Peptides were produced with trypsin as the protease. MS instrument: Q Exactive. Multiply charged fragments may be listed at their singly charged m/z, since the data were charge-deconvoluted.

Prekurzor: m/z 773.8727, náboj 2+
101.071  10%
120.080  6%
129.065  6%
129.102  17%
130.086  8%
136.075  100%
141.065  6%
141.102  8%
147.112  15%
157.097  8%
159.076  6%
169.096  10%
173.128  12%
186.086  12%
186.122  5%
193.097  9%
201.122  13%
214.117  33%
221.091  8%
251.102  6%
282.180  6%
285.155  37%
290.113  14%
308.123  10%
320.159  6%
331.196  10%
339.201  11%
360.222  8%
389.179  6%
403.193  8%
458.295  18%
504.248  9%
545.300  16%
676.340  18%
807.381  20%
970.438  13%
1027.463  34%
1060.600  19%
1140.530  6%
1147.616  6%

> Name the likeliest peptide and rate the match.
* VGYSLGYMMGQNVK	99%

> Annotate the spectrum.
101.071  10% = imm(Q)
120.080  6% = n/a
129.065  6% = n/a
129.102  17% = a2
130.086  8% = y1-NH3
136.075  100% = imm(Y)
141.065  6% = n/a
141.102  8% = n/a
147.112  15% = y1
157.097  8% = b2
159.076  6% = n/a
169.096  10% = n/a
173.128  12% = SL-CO internal
186.086  12% = GQ internal
186.122  5% = NV-CO internal
193.097  9% = GY-CO internal
201.122  13% = SL internal
214.117  33% = NV internal
221.091  8% = GY internal
251.102  6% = YS internal
282.180  6% = n/a
285.155  37% = n/a
290.113  14% = GYS-H2O internal
308.123  10% = GYS internal
320.159  6% = b3
331.196  10% = n/a
339.201  11% = n/a
360.222  8% = y3
389.179  6% = b4-H2O
403.193  8% = n/a
458.295  18% = n/a
504.248  9% = n/a
545.300  16% = y5
676.340  18% = y6
807.381  20% = y7
970.438  13% = y8
1027.463  34% = y9
1060.600  19% = n/a
1140.530  6% = n/a
1147.616  6% = n/a

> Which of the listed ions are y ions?
y1, y3, y5, y6, y7, y8 and y9.

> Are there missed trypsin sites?
Zero.